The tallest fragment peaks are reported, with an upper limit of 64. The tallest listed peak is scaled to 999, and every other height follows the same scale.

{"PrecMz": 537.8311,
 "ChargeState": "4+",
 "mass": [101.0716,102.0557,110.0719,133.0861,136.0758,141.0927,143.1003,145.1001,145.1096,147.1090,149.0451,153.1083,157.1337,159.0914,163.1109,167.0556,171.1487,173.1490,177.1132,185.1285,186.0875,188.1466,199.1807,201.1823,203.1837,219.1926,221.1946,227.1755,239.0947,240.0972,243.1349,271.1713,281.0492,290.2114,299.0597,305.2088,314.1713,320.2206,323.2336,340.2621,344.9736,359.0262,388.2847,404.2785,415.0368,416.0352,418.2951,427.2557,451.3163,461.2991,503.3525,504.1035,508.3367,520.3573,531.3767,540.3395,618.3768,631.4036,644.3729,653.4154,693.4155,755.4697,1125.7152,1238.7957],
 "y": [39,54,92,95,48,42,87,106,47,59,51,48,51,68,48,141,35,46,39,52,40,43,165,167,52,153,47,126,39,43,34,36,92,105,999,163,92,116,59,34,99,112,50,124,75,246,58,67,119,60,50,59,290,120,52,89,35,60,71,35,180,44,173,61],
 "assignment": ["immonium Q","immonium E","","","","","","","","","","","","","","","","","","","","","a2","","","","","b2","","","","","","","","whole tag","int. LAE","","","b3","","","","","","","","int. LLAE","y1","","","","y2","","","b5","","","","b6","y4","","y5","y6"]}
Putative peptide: ILLAELEQLK(+304.21)GQGK(+304.21) (confident, 99%)
Mods: an iTRAQ 8-plex tag on K10 and an iTRAQ 8-plex tag on K14
Explained intensity: 27%
Protein: Vimentin (VIM, P08670)
Protein positions: 130-143
Observed mass: 2147.295 Da
Residues whose order the peaks leave open: A4-E5, E7-Q8, G11-Q12

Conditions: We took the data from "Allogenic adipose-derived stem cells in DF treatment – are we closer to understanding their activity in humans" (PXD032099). organism=Homo sapiens. Sample conditions: material: wound scraping; clinical group: neuropathic diabetic foot ulcer. The proteins had been digested by trypsin. The experiment used Q Exactive as its mass spectrometer. Fragment m/z values are singly charged equivalents where a charge could be assigned, and as recorded otherwise.